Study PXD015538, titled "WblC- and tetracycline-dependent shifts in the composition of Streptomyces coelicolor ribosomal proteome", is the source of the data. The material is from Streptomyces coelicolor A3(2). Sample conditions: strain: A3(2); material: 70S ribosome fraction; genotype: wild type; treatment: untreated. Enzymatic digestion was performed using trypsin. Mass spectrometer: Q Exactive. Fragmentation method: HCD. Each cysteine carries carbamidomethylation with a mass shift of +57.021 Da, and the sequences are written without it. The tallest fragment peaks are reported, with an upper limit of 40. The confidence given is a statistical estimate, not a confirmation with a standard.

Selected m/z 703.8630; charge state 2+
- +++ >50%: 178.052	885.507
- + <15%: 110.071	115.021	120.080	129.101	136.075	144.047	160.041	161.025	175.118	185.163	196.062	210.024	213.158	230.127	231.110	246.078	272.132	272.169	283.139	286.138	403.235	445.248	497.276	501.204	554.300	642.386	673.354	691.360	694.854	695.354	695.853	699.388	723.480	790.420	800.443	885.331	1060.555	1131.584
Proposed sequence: QFAGGGVVHGPQPR
Estimated confidence: very high, 99%
Mods: none | Chemical formula: C62H95N21O17 | Monoisotopic mass: 1405.7215 Da | Cleavages seen: 9 of 13 | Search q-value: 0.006 | Protein: Large ribosomal subunit protein uL4 (rplD, Q9L0D9) | Protein positions: 83-96 | Termini: one end was not made by the enzyme
Ions assigned:
445.25	y(8)(2+)
175.12	y(1)
120.08	immonium F
554.30	y(5)
1131.58	y(12)
110.07	immonium H
1060.56	y(11)
691.36	y(6)
790.42	y(7)
695.85	precursor-17(2+) M+1
695.35	precursor-17(2+)
694.85	precursor-18(2+)
497.28	y(4)
272.17	y(2)
501.20	b(6)-17
283.14	int. GPQ